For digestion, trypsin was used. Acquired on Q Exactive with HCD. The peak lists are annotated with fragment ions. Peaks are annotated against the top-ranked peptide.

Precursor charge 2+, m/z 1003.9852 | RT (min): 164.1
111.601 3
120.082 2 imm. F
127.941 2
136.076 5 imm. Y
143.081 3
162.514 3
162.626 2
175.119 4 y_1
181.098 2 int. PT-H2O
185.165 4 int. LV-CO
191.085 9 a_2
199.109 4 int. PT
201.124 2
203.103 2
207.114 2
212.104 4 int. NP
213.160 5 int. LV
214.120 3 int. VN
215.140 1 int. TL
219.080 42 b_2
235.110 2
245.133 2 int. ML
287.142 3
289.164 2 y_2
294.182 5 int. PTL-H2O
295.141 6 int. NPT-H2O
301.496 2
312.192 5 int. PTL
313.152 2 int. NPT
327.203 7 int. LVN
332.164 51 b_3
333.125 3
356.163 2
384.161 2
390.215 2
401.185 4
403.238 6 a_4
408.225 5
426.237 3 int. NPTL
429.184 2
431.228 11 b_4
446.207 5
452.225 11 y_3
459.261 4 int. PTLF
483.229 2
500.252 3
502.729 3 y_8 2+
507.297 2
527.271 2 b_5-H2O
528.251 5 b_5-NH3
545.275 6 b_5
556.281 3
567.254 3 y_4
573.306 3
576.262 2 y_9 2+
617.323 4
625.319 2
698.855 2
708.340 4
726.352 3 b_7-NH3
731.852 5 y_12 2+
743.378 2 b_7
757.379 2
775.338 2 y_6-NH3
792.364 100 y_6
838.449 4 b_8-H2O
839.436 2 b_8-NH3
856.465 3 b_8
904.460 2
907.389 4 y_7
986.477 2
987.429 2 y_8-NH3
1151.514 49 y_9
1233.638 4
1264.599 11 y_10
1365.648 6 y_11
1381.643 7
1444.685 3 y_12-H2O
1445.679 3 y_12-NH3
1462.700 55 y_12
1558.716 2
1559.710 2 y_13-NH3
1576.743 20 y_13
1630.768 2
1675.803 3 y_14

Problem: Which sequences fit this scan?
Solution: SMLVNPTLFPDPQDYNR
P(correct): 99%

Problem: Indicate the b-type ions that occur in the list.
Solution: b2, b3, b4, b5, b7 and b8.

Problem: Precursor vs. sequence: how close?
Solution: That is an error of -0.5 ppm, since the calculated m/z is 1003.9857.